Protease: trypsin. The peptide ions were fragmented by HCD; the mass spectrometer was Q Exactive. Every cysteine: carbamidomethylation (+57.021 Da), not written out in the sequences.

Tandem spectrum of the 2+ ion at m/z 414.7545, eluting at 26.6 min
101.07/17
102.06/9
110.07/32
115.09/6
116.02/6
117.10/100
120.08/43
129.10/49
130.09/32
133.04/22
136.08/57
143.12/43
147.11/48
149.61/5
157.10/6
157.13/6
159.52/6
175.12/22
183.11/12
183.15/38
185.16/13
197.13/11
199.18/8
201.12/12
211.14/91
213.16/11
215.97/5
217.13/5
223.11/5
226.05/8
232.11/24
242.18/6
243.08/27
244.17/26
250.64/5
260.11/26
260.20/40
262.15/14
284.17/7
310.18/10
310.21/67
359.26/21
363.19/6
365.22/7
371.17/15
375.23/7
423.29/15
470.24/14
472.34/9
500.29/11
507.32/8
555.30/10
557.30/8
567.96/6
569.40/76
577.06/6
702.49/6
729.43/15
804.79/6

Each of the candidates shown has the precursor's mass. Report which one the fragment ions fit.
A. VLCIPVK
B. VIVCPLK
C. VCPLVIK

Best fit: C
Matching the b and y ions to the spectrum gives 4 for A, 5 for B and 9 for C.

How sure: 99%
Ion assignments: 129.10 y1-H2O, 130.09 y1-NH3, 133.04 Imm-C(cam), 147.11 y1, 232.11 a2, 242.18 y2-H2O, 260.11 b2, 260.20 y2, 310.21 internal-PLV, 359.26 y3, 365.22 y6^2, 371.17 internal-CPL, 423.29 internal-PLVI, 470.24 b4, 472.34 y4, 569.40 y5, 729.43 y6